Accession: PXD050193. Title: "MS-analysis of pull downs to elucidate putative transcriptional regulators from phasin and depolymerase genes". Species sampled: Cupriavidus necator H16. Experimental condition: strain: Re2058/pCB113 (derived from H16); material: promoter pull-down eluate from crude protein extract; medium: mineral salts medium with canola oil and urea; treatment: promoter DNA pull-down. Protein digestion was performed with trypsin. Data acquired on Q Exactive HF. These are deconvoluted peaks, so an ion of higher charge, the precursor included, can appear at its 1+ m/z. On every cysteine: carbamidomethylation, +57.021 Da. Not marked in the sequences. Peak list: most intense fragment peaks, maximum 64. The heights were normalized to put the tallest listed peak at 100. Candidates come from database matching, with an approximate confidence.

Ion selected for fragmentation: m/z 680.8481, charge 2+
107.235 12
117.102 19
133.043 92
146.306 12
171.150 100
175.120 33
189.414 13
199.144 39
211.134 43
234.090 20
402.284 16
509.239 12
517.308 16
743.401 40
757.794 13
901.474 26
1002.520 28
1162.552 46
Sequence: VVCTGTPEDVKR
Reliability: 99%
Alternative assignments: none in contention
Modified residues: only the fixed ones | Formula: C56H97N17O20S | Calculated mass: 1359.6816 Da | Error: -0.0 ppm | Matched intensity: 75% | Backbone bonds with an ion: 7 of 11 | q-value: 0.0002 | From protein: UvrABC system protein A (uvrA2, Q0K0W6) | Residues: 960-971 | Species: Cupriavidus necator | Neutral mass: 1359.682 Da | Stretches of unproven order: G5-T6, P7-E8, V10-K11
Explained peaks:
107.235 12 none
117.102 19 none
133.043 92 imm C(cam)
146.306 12 none
171.150 100 a2
175.120 33 y1
189.414 13 none
199.144 39 b2
211.134 43 none
234.090 20 none
402.284 16 y3
509.239 12 none
517.308 16 y4
743.401 40 y6
757.794 13 none
901.474 26 y8
1002.520 28 y9
1162.552 46 y10